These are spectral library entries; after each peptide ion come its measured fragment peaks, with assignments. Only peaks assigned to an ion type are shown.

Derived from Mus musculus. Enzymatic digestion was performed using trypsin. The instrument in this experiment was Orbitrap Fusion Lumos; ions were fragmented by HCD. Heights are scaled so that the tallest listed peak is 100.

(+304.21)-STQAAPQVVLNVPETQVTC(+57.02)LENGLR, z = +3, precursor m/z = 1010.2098
175.119 5 y1
226.119 30 int. PQ
227.102 6 int. PE
325.187 20 int. PQV
424.255 9 int. PQVV
459.268 6 y4
621.354 7 b3
692.392 23 b4
763.427 100 b5
861.422 5 y7
962.472 11 y8
988.537 12 b7
1061.539 8 y9
1087.606 6 b8
1186.676 4 b9
1189.603 5 y10
1290.645 11 y11
1516.743 40 y13
1729.842 4 y15
Match confidence: firm

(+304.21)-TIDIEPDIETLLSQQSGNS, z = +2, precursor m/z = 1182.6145
101.071 4 immonium Q
198.087 5 int. SQ-H2O
213.087 15 int. PD
216.098 8 int. SQ
257.124 4 int. QQ
326.171 10 int. PDI
344.157 6 int. SQQ
406.262 11 b1
431.188 3 int. SQQS
455.213 10 int. DIEP
474.195 6 y5-H2O
519.346 9 b2
602.252 4 y6-H2O
634.373 46 b3
747.458 28 b4
848.505 5 a5
876.500 100 b5
1088.582 28 b7
1201.663 11 b8
1330.704 5 b9
1413.738 8 b10-H2O
1431.760 4 b10
1526.826 4 b11-H2O
Match confidence: firm

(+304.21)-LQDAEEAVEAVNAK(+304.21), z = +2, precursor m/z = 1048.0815
305.215 96 tag ion
390.303 45 a1
418.299 84 b1
451.320 93 y1
522.357 49 y2
546.357 37 b2
636.402 95 y3
661.384 100 b3
732.422 48 b4
806.508 40 y5
861.464 66 b5
935.546 50 y6
990.512 84 b6
1061.546 99 b7
1160.613 63 b8
1289.663 59 b9
1360.681 30 b10
Match confidence: firm

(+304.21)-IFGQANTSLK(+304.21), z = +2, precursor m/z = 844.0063
305.215 50 tag ion
390.304 45 a1
418.299 100 b1
451.320 67 y1
564.405 23 y2
565.367 26 b2
622.390 16 b3
651.437 27 y3
722.456 12 a4
750.447 32 b4
752.483 20 y4
821.489 26 b5
866.529 25 y5
935.529 24 b6
937.566 19 y6
1036.574 14 b7
1065.619 7 y7
1105.596 10 b8-H2O
1122.646 18 y8
1123.610 10 b8
1218.680 8 b9-H2O
1236.699 7 b9
1269.712 27 y9
Match confidence: firm

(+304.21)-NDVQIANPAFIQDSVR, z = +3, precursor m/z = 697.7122
101.071 18 immonium Q
120.081 15 immonium F
169.097 11 int. PA
175.119 16 y1
305.215 15 tag ion
361.220 21 y3
534.284 69 b2
604.303 11 y5
633.353 61 b3
761.411 100 b4
864.459 31 y7
874.495 13 b5
935.494 18 y8
1032.547 57 y9
1146.586 15 y10
1147.592 17 y10 isotope
Match confidence: firm